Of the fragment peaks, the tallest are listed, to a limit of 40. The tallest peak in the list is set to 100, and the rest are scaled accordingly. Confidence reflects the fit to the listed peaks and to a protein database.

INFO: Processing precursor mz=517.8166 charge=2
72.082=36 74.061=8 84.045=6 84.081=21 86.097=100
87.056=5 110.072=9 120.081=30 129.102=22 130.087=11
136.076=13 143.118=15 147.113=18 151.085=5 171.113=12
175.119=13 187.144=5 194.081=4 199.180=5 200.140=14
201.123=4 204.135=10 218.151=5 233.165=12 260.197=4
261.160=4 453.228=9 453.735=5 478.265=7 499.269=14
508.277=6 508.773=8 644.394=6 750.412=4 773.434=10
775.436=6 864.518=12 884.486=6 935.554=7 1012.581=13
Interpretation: VAAAVDLIIK plus a sodium ion in place of a proton (+21.982 Da), site not determined
Est. probability: 40%
Observed mass: 1033.619 Da
Ion assignments: 72.082 -> immonium V; 84.081 -> immonium K-NH3; 86.097 -> immonium L/I; 129.102 -> y1-H2O; 130.087 -> y1-NH3; 143.118 -> a2; 147.113 -> y1; 171.113 -> b2; 260.197 -> y2; 775.436 -> b8; 864.518 -> y8; 935.554 -> y9

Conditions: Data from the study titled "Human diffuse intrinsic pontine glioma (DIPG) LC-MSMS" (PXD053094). The origin of the sample is Homo sapiens. Sample conditions: material: anti-Flag immunoprecipitate from whole-cell lysate; extract: Flag affinity pull-down, SDS-PAGE gel bands. The protein sample was treated with trypsin for digestion. The spectra come from Q Exactive HF, and fragmentation was by HCD.